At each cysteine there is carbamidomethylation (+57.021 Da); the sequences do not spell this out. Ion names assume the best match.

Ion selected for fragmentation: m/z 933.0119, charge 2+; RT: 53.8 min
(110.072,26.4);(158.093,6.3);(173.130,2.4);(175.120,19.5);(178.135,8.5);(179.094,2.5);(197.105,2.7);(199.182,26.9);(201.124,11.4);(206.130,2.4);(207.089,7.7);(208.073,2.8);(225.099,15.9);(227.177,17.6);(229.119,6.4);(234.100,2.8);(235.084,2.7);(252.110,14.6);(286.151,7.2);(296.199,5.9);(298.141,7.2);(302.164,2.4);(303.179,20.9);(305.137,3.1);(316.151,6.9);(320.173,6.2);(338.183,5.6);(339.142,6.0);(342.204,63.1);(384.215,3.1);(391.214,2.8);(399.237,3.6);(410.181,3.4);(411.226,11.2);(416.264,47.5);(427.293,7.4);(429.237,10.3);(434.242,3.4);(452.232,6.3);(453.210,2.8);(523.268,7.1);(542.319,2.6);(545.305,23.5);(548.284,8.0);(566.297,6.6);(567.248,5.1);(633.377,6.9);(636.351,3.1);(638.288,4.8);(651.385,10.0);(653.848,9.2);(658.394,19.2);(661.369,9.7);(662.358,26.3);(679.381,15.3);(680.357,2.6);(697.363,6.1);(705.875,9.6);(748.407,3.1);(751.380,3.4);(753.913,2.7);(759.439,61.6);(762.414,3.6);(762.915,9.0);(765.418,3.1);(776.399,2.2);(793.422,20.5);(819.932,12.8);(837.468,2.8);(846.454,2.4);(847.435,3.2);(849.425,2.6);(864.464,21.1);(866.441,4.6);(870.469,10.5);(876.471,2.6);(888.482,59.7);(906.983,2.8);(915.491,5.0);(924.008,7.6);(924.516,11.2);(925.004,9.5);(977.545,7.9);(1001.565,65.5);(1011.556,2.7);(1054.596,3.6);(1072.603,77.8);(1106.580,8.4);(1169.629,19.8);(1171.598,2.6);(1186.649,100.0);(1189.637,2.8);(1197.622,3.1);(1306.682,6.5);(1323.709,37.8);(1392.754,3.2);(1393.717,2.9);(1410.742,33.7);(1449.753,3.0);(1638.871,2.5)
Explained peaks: 175.120 -> y1, 303.179 -> y3, 416.264 -> y4, 545.305 -> y5, 658.394 -> y6, 759.439 -> y7, 888.482 -> y8, 1001.565 -> y9, 1072.603 -> y10, 1186.649 -> y11, 1323.709 -> y12, 662.358 -> y12 2+, 1410.742 -> y13, 705.875 -> y13 2+, 762.414 -> y14 2+, 819.932 -> y15 2+, 876.471 -> y16 2+, 227.177 -> b2, 342.204 -> b3, 542.319 -> b5, 679.381 -> b6, 793.422 -> b7, 864.464 -> b8, 977.545 -> b9, 1106.580 -> b10, 1449.753 -> b13, 158.093 -> y1-NH3, 286.151 -> y3-NH3, 399.237 -> y4-NH3, 870.469 -> y8-H2O, 1054.596 -> y10-H2O, 1169.629 -> y11-NH3, 1306.682 -> y12-NH3, 653.848 -> y12-NH3 2+, 1393.717 -> y13-NH3, 697.363 -> y13-NH3 2+, 661.369 -> b6-H2O, 776.399 -> b7-NH3, 846.454 -> b8-H2O, 847.435 -> b8-NH3, 1189.637 -> b11-H2O, 199.182 -> a2, 651.385 -> a6, 924.008 -> precursor-H2O 2+, 173.130 -> int. LS-CO, 197.105 -> int. SH-CO, 201.124 -> int. LS, 207.089 -> int. SH-H2O, 225.099 -> int. SH, 229.119 -> int. LD, 252.110 -> int. HN, 298.141 -> int. DLS-H2O, 316.151 -> int. DLS, 320.173 -> int. LSH-H2O, 338.183 -> int. LSH, 339.142 -> int. SHN, 410.181 -> int. SHNA, 429.237 -> int. LDLS, 453.210 -> int. DLSH, 110.072 -> H immonium, 924.516 -> precursor-H2O 2+ isotope
Leading candidate: LLDLSHNALETLELGAR, high
Formula: C81H137N23O27
Calculated mass: 1864.0054 Da
Error: +2.0 ppm
Protein match: Transforming growth factor beta activator LRRC32 (LRRC32, Q14392)
Location: 367-383
Neutral mass: 1864.009 Da

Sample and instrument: The sample under study is from Homo sapiens. Fragmentation mode: HCD.